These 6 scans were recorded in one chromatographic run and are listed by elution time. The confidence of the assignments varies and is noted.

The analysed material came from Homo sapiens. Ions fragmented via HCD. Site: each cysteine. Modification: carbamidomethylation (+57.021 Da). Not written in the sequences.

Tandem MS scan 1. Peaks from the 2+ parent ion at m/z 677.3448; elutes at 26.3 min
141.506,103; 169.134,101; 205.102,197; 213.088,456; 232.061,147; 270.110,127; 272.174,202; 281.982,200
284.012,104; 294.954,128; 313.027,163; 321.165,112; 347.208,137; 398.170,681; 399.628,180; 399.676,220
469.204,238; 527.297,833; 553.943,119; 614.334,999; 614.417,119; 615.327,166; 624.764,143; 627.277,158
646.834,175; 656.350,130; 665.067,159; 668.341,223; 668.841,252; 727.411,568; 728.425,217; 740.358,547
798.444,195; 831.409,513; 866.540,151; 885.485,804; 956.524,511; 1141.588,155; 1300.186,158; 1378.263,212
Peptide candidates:
#1 PDGQASAISPASPR (confidence 99%)
Modified residues: none
Formula: C56H92N18O21
Precursor neutral mass: 1352.675 Da
Marked peaks:
141.506,103 [?]; 169.134,101 [?]; 205.102,197 [?]; 213.088,456 [b2]; 232.061,147 [?]; 270.110,127 [b3]; 272.174,202 [y2]; 281.982,200 [?]
284.012,104 [?]; 294.954,128 [?]; 313.027,163 [?]; 321.165,112 [?]; 347.208,137 [?]; 398.170,681 [b4]; 399.628,180 [?]; 399.676,220 [?]
469.204,238 [b5]; 527.297,833 [y5]; 553.943,119 [?]; 614.334,999 [y6]; 614.417,119 [?]; 615.327,166 [?]; 624.764,143 [?]; 627.277,158 [b7]
646.834,175 [?]; 656.350,130 [?]; 665.067,159 [?]; 668.341,223 [prec-18^2]; 668.841,252 [prec-17^2]; 727.411,568 [y7]; 728.425,217 [?]; 740.358,547 [b8]
798.444,195 [y8]; 831.409,513 [?]; 866.540,151 [?]; 885.485,804 [y9]; 956.524,511 [y10]; 1141.588,155 [?]; 1300.186,158 [?]; 1378.263,212 [?]

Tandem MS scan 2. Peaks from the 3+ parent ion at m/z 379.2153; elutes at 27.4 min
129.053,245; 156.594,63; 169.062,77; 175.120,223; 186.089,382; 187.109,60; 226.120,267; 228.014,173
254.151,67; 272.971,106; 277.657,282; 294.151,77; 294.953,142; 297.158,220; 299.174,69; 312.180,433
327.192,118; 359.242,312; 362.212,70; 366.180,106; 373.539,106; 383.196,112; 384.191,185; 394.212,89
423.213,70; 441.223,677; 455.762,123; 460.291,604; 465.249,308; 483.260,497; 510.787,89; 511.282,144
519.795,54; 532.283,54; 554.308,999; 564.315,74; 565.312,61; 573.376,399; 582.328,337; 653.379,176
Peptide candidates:
#1 PQASVVLEHR (confidence 99%)
Modified residues: none
Formula: C49H82N16O15
Precursor neutral mass: 1134.624 Da
Marked peaks:
129.053,245 [?]; 156.594,63 [y2^2]; 169.062,77 [?]; 175.120,223 [y1]; 186.089,382 [?]; 187.109,60 [internal SV]; 226.120,267 [b2]; 228.014,173 [?]
254.151,67 [?]; 272.971,106 [?]; 277.657,282 [y4^2]; 294.151,77 [?]; 294.953,142 [?]; 297.158,220 [b3]; 299.174,69 [?]; 312.180,433 [y2]
327.192,118 [y5^2]; 359.242,312 [?]; 362.212,70 [?]; 366.180,106 [b4-18]; 373.539,106 [prec-17^3]; 383.196,112 [?]; 384.191,185 [b4]; 394.212,89 [?]
423.213,70 [y3-18]; 441.223,677 [y3]; 455.762,123 [y8^2]; 460.291,604 [?]; 465.249,308 [b5-18]; 483.260,497 [b5]; 510.787,89 [y9-18^2]; 511.282,144 [y9-17^2]
519.795,54 [y9^2]; 532.283,54 [?]; 554.308,999 [y4]; 564.315,74 [b6-18]; 565.312,61 [?]; 573.376,399 [?]; 582.328,337 [b6]; 653.379,176 [y5]

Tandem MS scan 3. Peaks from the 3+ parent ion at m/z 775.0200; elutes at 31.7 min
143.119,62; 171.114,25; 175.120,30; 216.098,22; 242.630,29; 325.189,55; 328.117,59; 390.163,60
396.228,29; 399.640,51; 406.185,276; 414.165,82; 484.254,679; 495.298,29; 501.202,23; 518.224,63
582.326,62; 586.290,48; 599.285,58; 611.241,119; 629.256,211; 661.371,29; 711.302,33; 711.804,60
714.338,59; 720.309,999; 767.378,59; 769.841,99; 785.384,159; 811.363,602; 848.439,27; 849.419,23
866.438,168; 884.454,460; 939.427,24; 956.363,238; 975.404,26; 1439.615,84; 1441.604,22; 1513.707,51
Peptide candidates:
#1 SSQSPVQAVPGSGDSQPDDPPDR (confidence 90%)
Modified residues: none
Formula: C94H147N29O40
Precursor neutral mass: 2322.038 Da
Marked peaks:
143.119,62 [internal AV-28]; 171.114,25 [internal AV]; 175.120,30 [y1]; 216.098,22 [internal SQ]; 242.630,29 [y4^2]; 325.189,55 [internal PVQ]; 328.117,59 [internal PDD]; 390.163,60 [b4]
396.228,29 [internal PVQA]; 399.640,51 [?]; 406.185,276 [y7^2]; 414.165,82 [internal PGSGD]; 484.254,679 [y4]; 495.298,29 [internal PVQAV]; 501.202,23 [?]; 518.224,63 [?]
582.326,62 [?]; 586.290,48 [b6]; 599.285,58 [y5]; 611.241,119 [?]; 629.256,211 [?]; 661.371,29 [?]; 711.302,33 [y14-18^2]; 711.804,60 [y14-17^2]
714.338,59 [b7]; 720.309,999 [y14^2]; 767.378,59 [b8-18]; 769.841,99 [y15^2]; 785.384,159 [b8]; 811.363,602 [y7]; 848.439,27 [?]; 849.419,23 [?]
866.438,168 [b9-18]; 884.454,460 [b9]; 939.427,24 [y8]; 956.363,238 [?]; 975.404,26 [?]; 1439.615,84 [y14]; 1441.604,22 [?]; 1513.707,51 [?]

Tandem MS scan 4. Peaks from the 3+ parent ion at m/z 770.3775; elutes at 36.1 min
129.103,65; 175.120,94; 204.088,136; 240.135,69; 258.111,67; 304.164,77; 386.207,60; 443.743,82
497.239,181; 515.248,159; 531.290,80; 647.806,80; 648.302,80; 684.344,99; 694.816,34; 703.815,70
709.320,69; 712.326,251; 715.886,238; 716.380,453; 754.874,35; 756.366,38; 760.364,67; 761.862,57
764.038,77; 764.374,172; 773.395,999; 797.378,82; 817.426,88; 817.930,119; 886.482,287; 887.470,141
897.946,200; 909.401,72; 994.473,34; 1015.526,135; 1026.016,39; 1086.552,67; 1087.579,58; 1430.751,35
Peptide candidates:
#1 Q(+0.98)KQEPGPAQEEAELGGQNLER (confidence 80%)
#2 QKQ(+0.98)EPGPAQEEAELGGQNLER (confidence 15%)
Localization is not certain.
Precursor neutral mass: 2308.111 Da
Marked peaks (top candidate):
129.103,65 [?]; 175.120,94 [y1]; 204.088,136 [?]; 240.135,69 [b2-18]; 258.111,67 [internal QE]; 304.164,77 [y2]; 386.207,60 [b3]; 443.743,82 [y8^2]
497.239,181 [b4-18]; 515.248,159 [b4]; 531.290,80 [y4]; 647.806,80 [b12^2]; 648.302,80 [b12^2 isotope]; 684.344,99 [?]; 694.816,34 [?]; 703.815,70 [b13-17^2]
709.320,69 [?]; 712.326,251 [b13^2]; 715.886,238 [?]; 716.380,453 [y6]; 754.874,35 [?]; 756.366,38 [y7-17]; 760.364,67 [b14-17^2]; 761.862,57 [?]
764.038,77 [?]; 764.374,172 [prec-18^3]; 773.395,999 [y7]; 797.378,82 [b15^2]; 817.426,88 [?]; 817.930,119 [?]; 886.482,287 [y8]; 887.470,141 [?]
897.946,200 [y17^2]; 909.401,72 [?]; 994.473,34 [b19-18^2]; 1015.526,135 [y9]; 1026.016,39 [?]; 1086.552,67 [y10]; 1087.579,58 [?]; 1430.751,35 [?]

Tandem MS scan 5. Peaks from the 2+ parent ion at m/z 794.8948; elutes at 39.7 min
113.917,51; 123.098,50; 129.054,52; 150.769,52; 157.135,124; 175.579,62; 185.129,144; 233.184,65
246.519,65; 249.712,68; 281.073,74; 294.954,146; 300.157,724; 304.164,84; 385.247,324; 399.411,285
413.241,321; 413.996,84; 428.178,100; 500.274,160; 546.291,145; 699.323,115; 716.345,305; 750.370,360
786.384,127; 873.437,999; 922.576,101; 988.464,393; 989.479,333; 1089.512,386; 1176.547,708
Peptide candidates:
#1 IADLSTDPTELEER (confidence 99%)
Modified residues: none
Formula: C66H109N17O28
Precursor neutral mass: 1587.775 Da
Marked peaks:
113.917,51 [?]; 123.098,50 [?]; 129.054,52 [?]; 150.769,52 [?]; 157.135,124 [a2]; 175.579,62 [?]; 185.129,144 [b2]; 233.184,65 [?]
246.519,65 [?]; 249.712,68 [?]; 281.073,74 [?]; 294.954,146 [?]; 300.157,724 [b3]; 304.164,84 [y2]; 385.247,324 [a4]; 399.411,285 [?]
413.241,321 [b4]; 413.996,84 [?]; 428.178,100 [?]; 500.274,160 [b5]; 546.291,145 [y4]; 699.323,115 [internal PTELEE]; 716.345,305 [b7]; 750.370,360 [?]
786.384,127 [prec-17^2]; 873.437,999 [y7]; 922.576,101 [?]; 988.464,393 [y8]; 989.479,333 [?]; 1089.512,386 [y9]; 1176.547,708 [y10]

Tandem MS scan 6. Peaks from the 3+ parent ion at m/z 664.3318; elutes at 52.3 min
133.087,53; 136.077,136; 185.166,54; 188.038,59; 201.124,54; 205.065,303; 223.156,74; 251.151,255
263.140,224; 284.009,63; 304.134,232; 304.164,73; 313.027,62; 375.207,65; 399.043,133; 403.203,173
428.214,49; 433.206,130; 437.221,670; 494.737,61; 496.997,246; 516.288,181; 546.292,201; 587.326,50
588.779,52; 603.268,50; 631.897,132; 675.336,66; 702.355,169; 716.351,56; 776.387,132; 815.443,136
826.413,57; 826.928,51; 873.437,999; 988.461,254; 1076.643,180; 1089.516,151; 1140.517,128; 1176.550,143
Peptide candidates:
#1 GM(+15.99)VVIADLSTDPTELEER (confidence 99%)
Modified residues: oxidation on M2
Formula: C83H139N21O33S
Precursor neutral mass: 1989.974 Da
Marked peaks:
133.087,53 [?]; 136.077,136 [?]; 185.166,54 [?]; 188.038,59 [?]; 201.124,54 [internal LS]; 205.065,303 [b2]; 223.156,74 [?]; 251.151,255 [?]
263.140,224 [?]; 284.009,63 [?]; 304.134,232 [b3]; 304.164,73 [y2]; 313.027,62 [?]; 375.207,65 [a4]; 399.043,133 [?]; 403.203,173 [b4]
428.214,49 [y7-18^2]; 433.206,130 [y3]; 437.221,670 [y7^2]; 494.737,61 [y8^2]; 496.997,246 [?]; 516.288,181 [b5]; 546.292,201 [y4]; 587.326,50 [b6]
588.779,52 [y10^2]; 603.268,50 [?]; 631.897,132 [?]; 675.336,66 [y5]; 702.355,169 [b7]; 716.351,56 [?]; 776.387,132 [y6]; 815.443,136 [b8]
826.413,57 [?]; 826.928,51 [?]; 873.437,999 [y7]; 988.461,254 [y8]; 1076.643,180 [?]; 1089.516,151 [y9]; 1140.517,128 [?]; 1176.550,143 [y10]